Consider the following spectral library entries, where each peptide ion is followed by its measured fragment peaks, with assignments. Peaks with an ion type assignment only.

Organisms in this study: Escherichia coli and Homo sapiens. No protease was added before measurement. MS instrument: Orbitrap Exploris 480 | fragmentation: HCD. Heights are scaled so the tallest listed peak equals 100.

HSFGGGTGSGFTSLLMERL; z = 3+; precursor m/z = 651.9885
110.071 20 immonium H
120.081 85 immonium F
145.061 14 int GS
173.128 19 int SL-CO
201.123 12 int SL
225.099 14 b2
288.203 12 y2
414.173 13 b10-H2O 2+
417.247 18 y3
487.257 13 int LLME
548.287 83 y4
661.370 100 y5
701.300 11 b8
774.456 34 y6
788.332 16 b9
827.343 23 b10-H2O
845.353 67 b10
861.487 57 y7
962.534 48 y8
992.419 18 b11
P(correct): 99%

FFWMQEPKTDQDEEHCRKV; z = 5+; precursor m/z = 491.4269
110.071 24 immonium H
120.081 100 immonium F
159.092 52 immonium W
226.155 18 int PK
267.149 29 a2
295.144 19 b2
321.678 12 y5 2+
441.717 9 y7-H2O 2+
450.720 7 y7 2+
481.223 32 b3
505.293 15 y4
508.236 20 y8 2+
528.920 41 y13 3+
563.750 16 y9-NH3 2+
612.252 8 b4
629.772 7 y10 2+
642.349 16 y5
658.291 8 y16 3+
671.294 7 y11-H2O 2+
671.787 8 y11-NH3 2+
680.298 29 y11 2+
744.342 13 y12 2+
771.392 6 y6
792.876 12 y13 2+
P(correct): 99%

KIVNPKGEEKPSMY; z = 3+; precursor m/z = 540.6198
136.076 100 immonium Y
182.081 62 y1
225.159 24 b2-NH3
438.270 47 b4-NH3
497.206 53 y4
534.948 39 parent-NH3 3+
583.281 59 y10 2+
640.303 29 y11 2+
689.837 50 y12 2+
746.382 60 y13 2+
940.408 88 y8
1165.548 31 y10
P(correct): 99%

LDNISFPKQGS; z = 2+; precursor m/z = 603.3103
120.081 76 immonium F
201.123 21 a2
229.118 41 b2
291.130 11 y3
332.160 11 int SFP
343.161 54 b3
354.214 15 int PKQ
516.278 100 y5
750.379 45 y7
P(correct): 99%